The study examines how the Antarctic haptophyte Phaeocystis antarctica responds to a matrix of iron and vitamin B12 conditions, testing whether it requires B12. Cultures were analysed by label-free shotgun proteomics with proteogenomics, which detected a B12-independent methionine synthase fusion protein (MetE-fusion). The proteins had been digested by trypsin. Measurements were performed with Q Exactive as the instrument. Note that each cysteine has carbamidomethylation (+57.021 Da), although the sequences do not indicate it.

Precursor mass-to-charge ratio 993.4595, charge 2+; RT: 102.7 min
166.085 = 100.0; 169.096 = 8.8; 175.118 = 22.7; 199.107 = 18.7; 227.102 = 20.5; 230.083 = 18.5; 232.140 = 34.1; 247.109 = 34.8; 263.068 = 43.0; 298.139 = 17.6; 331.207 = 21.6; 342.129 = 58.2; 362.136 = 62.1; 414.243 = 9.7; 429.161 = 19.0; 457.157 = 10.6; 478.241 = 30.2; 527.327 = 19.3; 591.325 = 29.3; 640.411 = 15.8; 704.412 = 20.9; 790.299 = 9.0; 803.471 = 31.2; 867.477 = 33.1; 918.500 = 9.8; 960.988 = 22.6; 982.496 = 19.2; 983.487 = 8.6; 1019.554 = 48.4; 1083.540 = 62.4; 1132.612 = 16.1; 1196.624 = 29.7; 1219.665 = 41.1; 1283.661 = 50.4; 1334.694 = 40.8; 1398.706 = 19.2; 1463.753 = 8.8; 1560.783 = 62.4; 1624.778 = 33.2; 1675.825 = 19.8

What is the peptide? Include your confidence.
VM[+15.9949]DPEDSITDYLLM[+15.9949]VGR
Match confidence: 99%

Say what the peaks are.
175.118 is y1+, 199.107 is int PE-CO, 227.102 is int PE, 232.140 is y2+, 247.109 is b2+, 263.068 is int M[+15.9949]D, 298.139 is b3-CH4SO+, 331.207 is y3+, 342.129 is int DPE, 362.136 is b3+, 414.243 is y4-CH4SO+, 429.161 is int PEDS, 457.157 is int DPED, 478.241 is y4+, 527.327 is y5-CH4SO+, 591.325 is y5+, 640.411 is y6-CH4SO+, 704.412 is y6+, 803.471 is y7-CH4SO+, 867.477 is y7+, 918.500 is y8-CH4SO+, 982.496 is y8+, 1083.540 is y9+, 1196.624 is y10+, 1219.665 is y11-CH4SO+, 1283.661 is y11+, 1334.694 is y12-CH4SO+, 1560.783 is y14-CH4SO+, 1624.778 is y14+

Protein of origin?
Translocon-associated protein subunit beta (PANT1444_LOCUS521, A0A7S0H5J1), residues 146 to 162.

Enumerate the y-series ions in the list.
y1, y2, y3, y4, y5, y6, y7, y8, y9, y10, y11 and y14.

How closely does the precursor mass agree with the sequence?
Compared with the calculated m/z (993.4634), the error amounts to -3.9 ppm.

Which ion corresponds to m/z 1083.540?
m/z 1083.540 is identified as y9+, representing the last 9 residues (TDYLLMVGR), charge 1+.